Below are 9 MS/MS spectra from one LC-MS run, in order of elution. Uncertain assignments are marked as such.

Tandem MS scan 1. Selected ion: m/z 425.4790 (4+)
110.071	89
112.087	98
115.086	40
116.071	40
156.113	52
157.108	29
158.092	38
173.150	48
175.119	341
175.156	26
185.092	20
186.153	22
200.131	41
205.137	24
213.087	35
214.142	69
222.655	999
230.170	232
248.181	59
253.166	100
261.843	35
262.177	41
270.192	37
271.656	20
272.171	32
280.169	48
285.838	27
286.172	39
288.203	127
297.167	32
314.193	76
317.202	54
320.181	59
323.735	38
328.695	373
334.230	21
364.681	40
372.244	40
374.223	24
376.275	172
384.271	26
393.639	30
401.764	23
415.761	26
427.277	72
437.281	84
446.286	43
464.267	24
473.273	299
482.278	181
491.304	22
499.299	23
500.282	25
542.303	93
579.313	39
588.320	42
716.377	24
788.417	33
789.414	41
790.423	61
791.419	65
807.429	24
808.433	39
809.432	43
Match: [TMT6plex]-SK[TMT6plex]S[Phospho]SDPDLRR 0.70; else [TMT6plex]-SK[TMT6plex]SS[Phospho]DPDLRR 0.20; else [TMT6plex]-S[Phospho]K[TMT6plex]SSDPDLRR 0.10
The doubt is over which residue is modified.
Ions assigned (best match):
R-NH3 immonium	112.087
y1-H2O+	157.108
y1-NH3+	158.092
y1+	175.119
int DP-CO	185.092
int DP	213.087
y3-NH3++	214.142
y3++	222.655
tag ion	230.170
int LR	270.192
y4-NH3++	271.656
y4++	280.169
y2-NH3+	314.193
b1+	317.202
y5-NH3++	320.181
y5++	328.695
b3-H3PO4++	372.244
b4-H3PO4++	415.761
y3-NH3+	427.277
b5-H3PO4++	473.273
y4-NH3+	542.303
b7-H3PO4++	579.313

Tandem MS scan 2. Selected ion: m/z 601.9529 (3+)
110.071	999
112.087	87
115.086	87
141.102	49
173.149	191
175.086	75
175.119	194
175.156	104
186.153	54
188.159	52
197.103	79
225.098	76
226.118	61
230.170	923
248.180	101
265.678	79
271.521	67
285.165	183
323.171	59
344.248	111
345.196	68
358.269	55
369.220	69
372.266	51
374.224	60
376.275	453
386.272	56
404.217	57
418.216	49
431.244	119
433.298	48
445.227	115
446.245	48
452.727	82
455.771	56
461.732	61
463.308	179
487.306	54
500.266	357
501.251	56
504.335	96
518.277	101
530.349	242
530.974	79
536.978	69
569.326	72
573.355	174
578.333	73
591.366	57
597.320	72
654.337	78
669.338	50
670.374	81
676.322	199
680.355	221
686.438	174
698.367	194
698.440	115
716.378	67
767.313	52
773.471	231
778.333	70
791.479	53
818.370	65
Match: [TMT6plex]-GSGS[Phospho]PTHSLS[Phospho]QK[TMT6plex] 0.85; else [TMT6plex]-GSGSPT[Phospho]HSLS[Phospho]QK[TMT6plex] 0.10
The doubt is over which residue is modified.
Ions assigned (best match):
H immonium	110.071
tag ion	230.170
b2+	374.224
y1+	376.275
b7-H3PO4++	418.216
b3+	431.244
y6-H3PO4++	455.771
b8-H3PO4++	461.732
y2-NH3+	487.306
b4-H3PO4+	500.266
y2+	504.335
b9-H3PO4++	518.277
y3-H3PO4+	573.355
b5-H3PO4+	597.320
y4-H3PO4+	686.438
b6-H3PO4+	698.367
y5-H3PO4+	773.471
b6-H2O+	778.333

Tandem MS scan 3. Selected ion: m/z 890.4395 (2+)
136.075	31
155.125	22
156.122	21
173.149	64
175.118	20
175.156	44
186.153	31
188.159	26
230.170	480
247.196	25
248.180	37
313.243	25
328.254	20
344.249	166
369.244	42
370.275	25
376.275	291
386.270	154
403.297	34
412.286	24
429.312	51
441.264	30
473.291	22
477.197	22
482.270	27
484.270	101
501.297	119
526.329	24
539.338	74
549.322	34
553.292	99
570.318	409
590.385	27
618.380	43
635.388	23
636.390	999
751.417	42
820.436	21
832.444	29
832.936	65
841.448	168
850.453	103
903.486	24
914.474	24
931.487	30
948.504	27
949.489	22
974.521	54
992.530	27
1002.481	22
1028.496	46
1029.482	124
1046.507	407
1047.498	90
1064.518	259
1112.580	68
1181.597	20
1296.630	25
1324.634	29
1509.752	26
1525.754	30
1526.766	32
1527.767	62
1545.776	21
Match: [TMT6plex]-RDS[Phospho]PTYDPYK[TMT6plex] 0.99
Ions assigned:
Y immonium	136.075
tag ion	230.170
y1+	376.275
b1+	386.270
int PTYD	477.197
b2-NH3+	484.270
b2+	501.297
y2+	539.338
b3-H3PO4+	570.318
y3-H2O+	618.380
y3+	636.390
y4+	751.417
precursor-H3PO4++	841.448
y5+	914.474
b6-H3PO4+	931.487
b7-H3PO4+	1046.507
y7+	1112.580
y8-H3PO4+	1181.597
y9-H3PO4+	1296.630

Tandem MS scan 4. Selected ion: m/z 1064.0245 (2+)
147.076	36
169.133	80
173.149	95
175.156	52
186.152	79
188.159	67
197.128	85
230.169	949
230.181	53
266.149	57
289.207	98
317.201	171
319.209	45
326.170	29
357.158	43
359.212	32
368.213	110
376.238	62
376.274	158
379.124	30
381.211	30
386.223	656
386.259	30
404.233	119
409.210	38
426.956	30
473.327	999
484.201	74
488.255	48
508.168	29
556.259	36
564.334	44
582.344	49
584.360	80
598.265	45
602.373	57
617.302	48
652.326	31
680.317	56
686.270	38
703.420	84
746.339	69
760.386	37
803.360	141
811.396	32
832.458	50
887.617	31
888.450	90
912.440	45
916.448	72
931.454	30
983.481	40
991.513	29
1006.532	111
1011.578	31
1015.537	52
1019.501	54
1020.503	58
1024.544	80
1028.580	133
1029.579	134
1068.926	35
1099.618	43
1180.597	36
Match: [TMT6plex]-SS[Phospho]PVC[Carbamidomethyl]STAPVETEPK[TMT6plex] 0.85; else [TMT6plex]-SSPVC[Carbamidomethyl]S[Phospho]TAPVETEPK[TMT6plex] 0.05
The doubt is over which residue is modified.
Ions assigned (best match):
int PV-CO	169.133
int PV	197.128
tag ion	230.169
a1+	289.207
b1+	317.201
int PVE	326.170
int PVC[Carbamidomethyl]	357.158
y1+	376.274
b2-H3PO4+	386.223
y2+	473.327
b2+	484.201
int PVETE	556.259
b4-H3PO4+	582.344
y3-H2O+	584.360
y3+	602.373
a4+	652.326
b4+	680.317
y4+	703.420
y5+	832.458
y7+	1028.580
y7+ 13C	1029.579
y8+	1099.618

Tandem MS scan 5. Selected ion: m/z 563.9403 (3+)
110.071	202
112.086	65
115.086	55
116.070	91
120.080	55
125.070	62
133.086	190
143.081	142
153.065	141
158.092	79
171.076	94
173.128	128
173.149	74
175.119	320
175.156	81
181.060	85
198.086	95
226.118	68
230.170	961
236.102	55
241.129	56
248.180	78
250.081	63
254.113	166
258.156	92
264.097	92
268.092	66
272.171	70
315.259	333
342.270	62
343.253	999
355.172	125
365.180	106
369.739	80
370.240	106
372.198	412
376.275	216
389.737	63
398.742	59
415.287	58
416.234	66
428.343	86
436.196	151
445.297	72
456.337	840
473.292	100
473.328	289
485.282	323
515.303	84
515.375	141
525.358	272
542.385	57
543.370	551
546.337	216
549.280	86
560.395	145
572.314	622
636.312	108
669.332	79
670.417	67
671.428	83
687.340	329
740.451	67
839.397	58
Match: [TMT6plex]-ILSQS[Phospho]TDSLNM[Oxidation]R 0.65; else [TMT6plex]-ILSQST[Phospho]DSLNM[Oxidation]R 0.30
The doubt is over which residue is modified.
Ions assigned (best match):
R-NH3 immonium	112.086
y2-NH3++	153.065
y1-NH3+	158.092
y1+	175.119
tag ion	230.170
y2-CH4SO+	258.156
a1+	315.259
b1+	343.253
y3-CH4SO+	372.198
a2+	428.343
y3+	436.196
b2+	456.337
y4-CH4SO+	485.282
a3+	515.375
b3-H2O+	525.358
b3+	543.370
y4+	549.280
y5-CH4SO+	572.314
y5+	636.312
b4+	671.428
y6-CH4SO+	687.340
b5-H3PO4+	740.451

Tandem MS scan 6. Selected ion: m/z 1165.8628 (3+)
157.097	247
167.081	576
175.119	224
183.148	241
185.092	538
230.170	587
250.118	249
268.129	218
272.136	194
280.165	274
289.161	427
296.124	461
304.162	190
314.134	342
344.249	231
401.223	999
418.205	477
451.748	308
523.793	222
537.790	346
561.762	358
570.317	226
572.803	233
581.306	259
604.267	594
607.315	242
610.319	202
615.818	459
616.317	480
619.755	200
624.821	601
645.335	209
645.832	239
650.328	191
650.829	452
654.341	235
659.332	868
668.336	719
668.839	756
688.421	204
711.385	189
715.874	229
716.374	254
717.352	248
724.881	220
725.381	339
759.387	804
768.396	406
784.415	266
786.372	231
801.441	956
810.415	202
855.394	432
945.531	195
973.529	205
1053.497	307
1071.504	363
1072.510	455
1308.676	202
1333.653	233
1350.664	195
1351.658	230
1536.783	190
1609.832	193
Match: [TMT6plex]-RNSVDTATSSSLSTPSEPLS[Phospho]PTSS[Phospho]LGEERN 0.60; else [TMT6plex]-RNSVDTATSSSLSTPSEPLS[Phospho]PTS[Phospho]SLGEERN 0.10; else [TMT6plex]-RNSVDTATSSSLSTPSEPLS[Phospho]PT[Phospho]SSLGEERN 0.05; else [TMT6plex]-RNSVDTATSSSLST[Phospho]PSEPLSPTSS[Phospho]LGEERN 0.05; else other 0.20
The doubt is over which residue is modified.
Ions assigned (best match):
int PS-CO	157.097
int PS-H2O	167.081
int PS	185.092
tag ion	230.170
y2-NH3+	272.136
y2+	289.161
int PSE-H2O	296.124
int PSE	314.134
b5++	401.223
y3+	418.205
b6++	451.748
b8++	537.790
b3-NH3+	570.317
b9++	581.306
y5+	604.267
b10-H2O++	615.818
b10-H2O++ 13C	616.317
y11-H3PO4++	619.755
b10++	624.821
b11-H2O++	659.332
b11++	668.336
b11++ 13C	668.839
b12-H2O++	715.874
b12-NH3++	716.374
y6+	717.352
b12++	724.881
b12++ 13C	725.381
b13-H2O++	759.387
b13++	768.396
b5-NH3+	784.415
y7-H3PO4+	786.372
b5+	801.441
a7+	945.531
b7+	973.529
y10-H3PO4+	1071.504
y10-H3PO4+ 13C	1072.510

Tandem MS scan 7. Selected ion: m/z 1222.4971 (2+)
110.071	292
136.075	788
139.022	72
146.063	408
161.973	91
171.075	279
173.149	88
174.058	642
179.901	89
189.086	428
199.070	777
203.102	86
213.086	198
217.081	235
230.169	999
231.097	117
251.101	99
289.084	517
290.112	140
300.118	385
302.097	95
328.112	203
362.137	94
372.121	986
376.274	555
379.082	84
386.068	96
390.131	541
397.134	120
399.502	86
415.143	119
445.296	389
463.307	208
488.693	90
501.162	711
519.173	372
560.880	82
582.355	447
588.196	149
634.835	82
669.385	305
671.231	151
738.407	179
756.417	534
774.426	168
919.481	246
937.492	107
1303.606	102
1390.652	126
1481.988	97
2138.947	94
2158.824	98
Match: [Acetyl]-MDTESTYSGYSYYSSHS[Phospho]K[TMT6plex] 0.95
Ions assigned:
H immonium	110.071
Y immonium	136.075
a1+	146.063
int ST-H2O	171.075
b1+	174.058
int ST	189.086
int DT-H2O	199.070
int TE-CO	203.102
int TE-H2O	213.086
int DT	217.081
tag ion	230.169
int TE	231.097
int YS	251.101
b2+	289.084
a3+	362.137
b3-H2O+	372.121
y1+	376.274
b3+	390.131
y2-H3PO4+	445.296
b4-H2O+	501.162
b4+	519.173
y3-H3PO4+	582.355
b5-H2O+	588.196
y4-H3PO4+	669.385
y5-H3PO4+	756.417
y6-H3PO4+	919.481

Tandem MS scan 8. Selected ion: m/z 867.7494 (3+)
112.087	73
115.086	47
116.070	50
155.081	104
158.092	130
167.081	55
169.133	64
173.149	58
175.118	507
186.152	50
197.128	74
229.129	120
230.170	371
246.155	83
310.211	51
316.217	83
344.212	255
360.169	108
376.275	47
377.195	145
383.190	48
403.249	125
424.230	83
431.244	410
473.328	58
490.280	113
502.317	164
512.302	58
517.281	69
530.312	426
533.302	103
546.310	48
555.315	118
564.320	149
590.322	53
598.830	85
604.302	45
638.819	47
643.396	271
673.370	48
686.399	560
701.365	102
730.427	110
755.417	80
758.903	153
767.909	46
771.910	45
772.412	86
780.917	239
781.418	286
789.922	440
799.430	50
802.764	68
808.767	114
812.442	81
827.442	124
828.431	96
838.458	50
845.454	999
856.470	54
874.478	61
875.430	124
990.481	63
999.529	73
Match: [TMT6plex]-NSVLSDPGLDS[Phospho]PRTS[Phospho]PVIMAR 0.95
Ions assigned:
R-NH3 immonium	112.087
int PG	155.081
y1-NH3+	158.092
int PV-CO	169.133
y1+	175.118
int PV	197.128
y2-NH3+	229.129
tag ion	230.170
y2+	246.155
int PVI	310.211
a1+	316.217
b1+	344.212
y3-NH3+	360.169
y3+	377.195
int DPGL	383.190
a2+	403.249
b2+	431.244
y4+	490.280
a3+	502.317
b3-H2O+	512.302
b3+	530.312
y10-H3PO4++	555.315
y10++	604.302
y11-H3PO4++	638.819
b4+	643.396
y6+	686.399
b5+	730.427
y7-H3PO4+	755.417
b6-H2O+	827.442
b6-NH3+	828.431
b6+	845.454
y8-H3PO4+	856.470
b8+	999.529

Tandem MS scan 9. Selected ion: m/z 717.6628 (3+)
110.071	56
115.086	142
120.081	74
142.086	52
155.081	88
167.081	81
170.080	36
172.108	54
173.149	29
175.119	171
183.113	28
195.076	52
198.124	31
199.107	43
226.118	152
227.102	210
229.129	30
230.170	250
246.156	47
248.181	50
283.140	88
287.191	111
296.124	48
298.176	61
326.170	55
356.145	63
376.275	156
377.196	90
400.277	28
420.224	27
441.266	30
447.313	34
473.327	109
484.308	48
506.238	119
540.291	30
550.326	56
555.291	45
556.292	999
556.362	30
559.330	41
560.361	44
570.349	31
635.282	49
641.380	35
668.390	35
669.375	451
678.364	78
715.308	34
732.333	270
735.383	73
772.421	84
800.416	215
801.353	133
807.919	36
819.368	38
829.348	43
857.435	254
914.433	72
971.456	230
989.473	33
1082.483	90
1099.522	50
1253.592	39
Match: [TMT6plex]-GPGDLMGPQGLS[Phospho]PEEMAR 0.99
Ions assigned:
int PG	155.081
y1+	175.119
int PQ-CO	198.124
int PE-CO	199.107
int PQ	226.118
int PE	227.102
y2-NH3+	229.129
tag ion	230.170
y2+	246.156
int GPQ	283.140
b1+	287.191
int PEE	356.145
y3+	377.196
b3+	441.266
y4+	506.238
b4+	556.292
y5+	635.282
a5+	641.380
b5+	669.375
y6-NH3+	715.308
y6+	732.333
a6+	772.421
b6+	800.416
y7-H3PO4+	801.353
b7+	857.435
y8-H3PO4+	914.433
y9-H3PO4+	971.456
y10-H3PO4+	1099.522
y12-H3PO4+	1253.592

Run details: The material is from Homo sapiens. Sample details: material: biliary tract cancer cells; strain: KKU-100; time: 15 min; extract: Fe(III)-IMAC phosphopeptide enrichment. Cleavage enzyme: trypsin. Measurements were performed with Q Exactive as the instrument.